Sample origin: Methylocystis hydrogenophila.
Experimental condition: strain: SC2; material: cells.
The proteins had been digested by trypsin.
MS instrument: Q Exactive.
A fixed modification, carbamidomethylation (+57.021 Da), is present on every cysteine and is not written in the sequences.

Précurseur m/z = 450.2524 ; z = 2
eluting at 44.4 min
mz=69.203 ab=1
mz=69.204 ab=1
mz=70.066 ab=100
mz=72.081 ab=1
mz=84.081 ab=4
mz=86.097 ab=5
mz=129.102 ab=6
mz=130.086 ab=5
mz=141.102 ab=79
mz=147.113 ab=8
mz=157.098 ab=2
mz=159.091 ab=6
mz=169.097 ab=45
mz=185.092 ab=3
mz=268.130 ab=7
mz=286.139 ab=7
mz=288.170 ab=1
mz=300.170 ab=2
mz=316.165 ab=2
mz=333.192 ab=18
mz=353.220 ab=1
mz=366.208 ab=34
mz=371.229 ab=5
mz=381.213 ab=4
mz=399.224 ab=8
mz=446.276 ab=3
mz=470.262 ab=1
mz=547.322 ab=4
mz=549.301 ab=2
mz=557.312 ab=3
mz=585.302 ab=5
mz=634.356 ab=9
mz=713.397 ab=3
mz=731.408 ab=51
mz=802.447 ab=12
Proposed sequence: PAPSTIWK
Estimated probability: 0.99
Chemical formula: C43H66N10O11 | Error: -1.1 ppm | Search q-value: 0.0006 | Source protein: Protein-export membrane protein SecG (secG, A0A3G8M8H8) | Order not fixed by the main ion series: none
Fragment ions:
mz=69.203 ab=1 ann=?
mz=69.204 ab=1 ann=?
mz=70.066 ab=100 ann=P immonium
mz=72.081 ab=1 ann=?
mz=84.081 ab=4 ann=K-17 immonium
mz=86.097 ab=5 ann=L/I immonium
mz=129.102 ab=6 ann=y1-18
mz=130.086 ab=5 ann=y1-17
mz=141.102 ab=79 ann=a2
mz=147.113 ab=8 ann=y1
mz=157.098 ab=2 ann=int(PS-28)
mz=159.091 ab=6 ann=W immonium
mz=169.097 ab=45 ann=b2
mz=185.092 ab=3 ann=int(PS)
mz=268.130 ab=7 ann=int(PST-18)
mz=286.139 ab=7 ann=int(PST)
mz=288.170 ab=1 ann=?
mz=300.170 ab=2 ann=int(IW)
mz=316.165 ab=2 ann=y2-17
mz=333.192 ab=18 ann=y2
mz=353.220 ab=1 ann=?
mz=366.208 ab=34 ann=y6^2
mz=371.229 ab=5 ann=?
mz=381.213 ab=4 ann=?
mz=399.224 ab=8 ann=int(PSTI)
mz=446.276 ab=3 ann=y3
mz=470.262 ab=1 ann=?
mz=547.322 ab=4 ann=y4
mz=549.301 ab=2 ann=b6-18
mz=557.312 ab=3 ann=?
mz=585.302 ab=5 ann=int(PSTIW)
mz=634.356 ab=9 ann=y5
mz=713.397 ab=3 ann=y6-18
mz=731.408 ab=51 ann=y6
mz=802.447 ab=12 ann=y7